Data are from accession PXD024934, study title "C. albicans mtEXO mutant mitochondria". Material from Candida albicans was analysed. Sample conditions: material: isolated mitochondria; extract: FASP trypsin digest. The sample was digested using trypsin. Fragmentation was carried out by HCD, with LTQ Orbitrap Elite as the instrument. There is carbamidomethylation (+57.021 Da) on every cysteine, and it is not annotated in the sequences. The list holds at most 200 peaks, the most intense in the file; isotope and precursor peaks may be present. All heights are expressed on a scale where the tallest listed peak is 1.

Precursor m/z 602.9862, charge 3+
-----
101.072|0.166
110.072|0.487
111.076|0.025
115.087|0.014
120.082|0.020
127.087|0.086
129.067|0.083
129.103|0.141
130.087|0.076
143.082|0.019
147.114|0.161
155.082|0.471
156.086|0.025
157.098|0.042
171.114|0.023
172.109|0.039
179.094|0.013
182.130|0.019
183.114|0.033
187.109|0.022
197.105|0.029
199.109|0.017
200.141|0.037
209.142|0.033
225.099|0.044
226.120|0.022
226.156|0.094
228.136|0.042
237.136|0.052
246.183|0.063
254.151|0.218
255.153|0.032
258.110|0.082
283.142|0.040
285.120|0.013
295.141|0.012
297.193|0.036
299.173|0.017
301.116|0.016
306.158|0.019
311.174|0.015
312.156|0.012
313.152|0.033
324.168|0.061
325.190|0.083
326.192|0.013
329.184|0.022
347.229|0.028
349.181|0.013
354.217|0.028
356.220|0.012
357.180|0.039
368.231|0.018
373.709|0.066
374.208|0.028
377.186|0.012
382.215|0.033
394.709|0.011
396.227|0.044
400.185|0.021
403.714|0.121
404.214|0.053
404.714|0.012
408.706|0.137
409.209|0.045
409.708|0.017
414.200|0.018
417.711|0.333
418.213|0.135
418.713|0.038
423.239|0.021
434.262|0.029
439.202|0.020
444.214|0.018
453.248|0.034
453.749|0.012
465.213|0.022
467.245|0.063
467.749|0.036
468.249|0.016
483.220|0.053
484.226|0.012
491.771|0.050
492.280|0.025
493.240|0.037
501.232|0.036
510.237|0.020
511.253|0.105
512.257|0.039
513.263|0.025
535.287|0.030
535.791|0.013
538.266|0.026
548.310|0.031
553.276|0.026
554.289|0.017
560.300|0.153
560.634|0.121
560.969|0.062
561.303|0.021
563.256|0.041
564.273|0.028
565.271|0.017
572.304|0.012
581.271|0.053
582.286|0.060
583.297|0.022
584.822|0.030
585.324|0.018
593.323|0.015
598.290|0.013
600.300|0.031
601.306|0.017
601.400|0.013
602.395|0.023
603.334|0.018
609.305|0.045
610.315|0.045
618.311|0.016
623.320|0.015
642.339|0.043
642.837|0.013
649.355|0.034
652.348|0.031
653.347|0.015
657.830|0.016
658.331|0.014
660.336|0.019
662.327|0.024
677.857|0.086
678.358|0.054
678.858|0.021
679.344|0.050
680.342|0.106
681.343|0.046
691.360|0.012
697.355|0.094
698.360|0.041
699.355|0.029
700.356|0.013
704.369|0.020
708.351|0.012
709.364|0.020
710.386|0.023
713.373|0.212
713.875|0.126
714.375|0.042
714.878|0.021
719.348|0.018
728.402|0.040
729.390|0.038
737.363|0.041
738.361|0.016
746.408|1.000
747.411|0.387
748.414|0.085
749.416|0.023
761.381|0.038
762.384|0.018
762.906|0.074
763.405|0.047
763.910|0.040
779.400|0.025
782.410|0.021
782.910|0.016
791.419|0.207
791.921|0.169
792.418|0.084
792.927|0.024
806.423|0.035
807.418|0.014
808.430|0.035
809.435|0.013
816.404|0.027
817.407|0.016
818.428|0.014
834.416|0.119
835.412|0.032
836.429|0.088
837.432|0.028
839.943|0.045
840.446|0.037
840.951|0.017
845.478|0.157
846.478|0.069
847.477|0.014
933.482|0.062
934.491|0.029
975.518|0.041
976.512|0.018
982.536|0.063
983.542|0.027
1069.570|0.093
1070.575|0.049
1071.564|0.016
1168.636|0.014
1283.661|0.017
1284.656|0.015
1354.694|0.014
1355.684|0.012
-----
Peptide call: GAPGVAADVSHVPTNSTVK
Chance of being right: 99%
Monoisotopic mass: 1805.9272 Da; Matched intensity: 68%; Cleavages seen: 17 of 18; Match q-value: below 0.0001; Source protein: Malate dehydrogenase (MDH1-1, Q5AMP4); Location: 53-71; Observed mass: 1805.937 Da; Order not shown by the fragments: G1-A2
Annotated peaks:
m/z 101.072: a2
m/z 110.072: immonium H
m/z 111.076: immonium H M+1
m/z 115.087: internal-AA-28
m/z 127.087: internal-PG-28
m/z 129.067: b2
m/z 129.103: y1-18
m/z 130.087: y1-17
m/z 143.082: internal-AA
m/z 147.114: y1
m/z 155.082: internal-PG
m/z 156.086: internal-PG M+1
m/z 157.098: internal-GV
m/z 171.114: internal-VA
m/z 187.109: internal-VS
m/z 197.105: internal-SH-28
m/z 199.109: internal-PT
m/z 209.142: internal-HV-28
m/z 225.099: internal-SH
m/z 226.120: b3
m/z 228.136: internal-GVA
m/z 237.136: internal-HV
m/z 246.183: y2
m/z 254.151: internal-PGV
m/z 255.153: internal-PGV M+1
m/z 258.110: internal-AAD
m/z 283.142: b4
m/z 295.141: internal-PTN-18
m/z 299.173: internal-GVAA
m/z 306.158: internal-VSH-18
m/z 313.152: internal-PTN
m/z 324.168: internal-VSH
m/z 325.190: internal-APGV
m/z 326.192: internal-APGV M+1
m/z 347.229: y3
m/z 354.217: a5
m/z 357.180: internal-VAAD
m/z 373.709: y7^2
m/z 374.208: y7^2 M+1
m/z 382.215: b5
m/z 396.227: internal-PGVAA
m/z 400.185: internal-PTNS
m/z 423.239: y8^2
m/z 434.262: y4
m/z 453.248: b6
m/z 491.771: y9^2
m/z 501.232: internal-PTNST
m/z 511.253: internal-PGVAAD
m/z 512.257: internal-PGVAAD M+1
m/z 513.263: internal-PGVAAD M+2
m/z 535.287: y10^2
m/z 535.791: y10^2 M+1
m/z 548.310: y5
m/z 560.300: y17^3
m/z 560.634: y17^3 M+1
m/z 560.969: y17^3 M+2
m/z 561.303: y17^3 M+3
m/z 584.822: y11^2
m/z 585.324: y11^2 M+1
m/z 600.300: internal-PTNSTV
m/z 601.306: internal-PTNSTV M+1
m/z 642.339: y12^2
m/z 642.837: y12^2 M+1
m/z 649.355: y6
m/z 677.857: y13^2
m/z 678.358: y13^2 M+1
m/z 678.858: y13^2 M+2
m/z 704.369: y14-18^2
m/z 713.373: y14^2
m/z 713.875: y14^2 M+1
m/z 714.375: y14^2 M+2
m/z 714.878: y14^2 M+3
m/z 728.402: y7-18
m/z 746.408: y7
m/z 747.411: y7 M+1
m/z 748.414: y7 M+2
m/z 749.416: y7 M+3
m/z 762.906: y15^2
m/z 763.405: y15^2 M+1
m/z 763.910: y15^2 M+2
m/z 782.410: y16-18^2
m/z 782.910: y16-18^2 M+1
m/z 791.419: y16^2
m/z 791.921: y16^2 M+1
m/z 792.418: y16^2 M+2
m/z 792.927: y16^2 M+3
m/z 839.943: y17^2
m/z 840.446: y17^2 M+1
m/z 840.951: y17^2 M+2
m/z 845.478: y8
m/z 846.478: y8 M+1
m/z 847.477: y8 M+2
m/z 982.536: y9
m/z 983.542: y9 M+1
m/z 1069.570: y10
m/z 1070.575: y10 M+1
m/z 1168.636: y11
m/z 1283.661: y12
m/z 1284.656: y12 M+1
m/z 1354.694: y13